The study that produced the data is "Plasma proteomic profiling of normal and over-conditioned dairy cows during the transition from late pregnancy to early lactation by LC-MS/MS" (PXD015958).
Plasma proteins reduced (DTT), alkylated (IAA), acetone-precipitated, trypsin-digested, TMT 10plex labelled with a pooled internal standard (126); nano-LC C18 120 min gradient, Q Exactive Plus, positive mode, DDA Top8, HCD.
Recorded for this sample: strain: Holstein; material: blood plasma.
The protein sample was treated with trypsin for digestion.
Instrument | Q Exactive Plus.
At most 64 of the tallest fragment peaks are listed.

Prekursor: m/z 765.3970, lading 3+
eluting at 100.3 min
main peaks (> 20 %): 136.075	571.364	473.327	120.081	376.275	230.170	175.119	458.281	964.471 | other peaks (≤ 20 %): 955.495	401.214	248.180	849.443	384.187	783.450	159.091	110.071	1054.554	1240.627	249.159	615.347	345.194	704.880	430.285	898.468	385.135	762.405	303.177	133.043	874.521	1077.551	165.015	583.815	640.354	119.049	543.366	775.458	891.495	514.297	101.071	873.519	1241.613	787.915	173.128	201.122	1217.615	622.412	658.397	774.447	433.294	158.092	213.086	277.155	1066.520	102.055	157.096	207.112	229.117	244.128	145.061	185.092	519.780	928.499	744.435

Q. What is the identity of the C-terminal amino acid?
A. R, that is, arginine.

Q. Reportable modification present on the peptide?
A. Yes, specifically a TMT 6/10/11-plex tag on the N-terminus and deamidation on N6.

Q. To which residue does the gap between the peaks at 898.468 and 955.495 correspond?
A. A difference of 57.027 is observed; it matches glycine (G), residue mass 57.021.

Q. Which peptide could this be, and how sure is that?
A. (tmt)-DLLPDN(deam)GVYIDSFTLPER [very strong]

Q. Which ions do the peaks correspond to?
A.
175.119	y1
401.214	y3
514.297	y4
615.347	y5
762.405	y6
849.443	y7
964.471	y8
1077.551	y9
1240.627	y10
345.194	b1
458.281	b2
571.364	b3
783.450	b5
898.468	b6
955.495	b7
1054.554	b8
1217.615	b9
158.092	y1-17
384.187	y3-17
430.285	a2
543.366	a3
157.096	int GV
185.092	int PD-28
201.122	int ID-28
213.086	int PD
229.117	int ID
249.159	int YI-28
277.155	int YI
385.135	int PDN(deam)G
102.055	imm E
120.081	imm F
136.075	imm Y
230.170	intact tag

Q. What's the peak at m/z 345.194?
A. m/z 345.194, ion b1, the first residue (D), charge 1+.

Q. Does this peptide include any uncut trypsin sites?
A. Missed cleavages: none.

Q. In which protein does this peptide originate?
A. Complement C3 (LOC528040, E1B805), residues 186 to 203.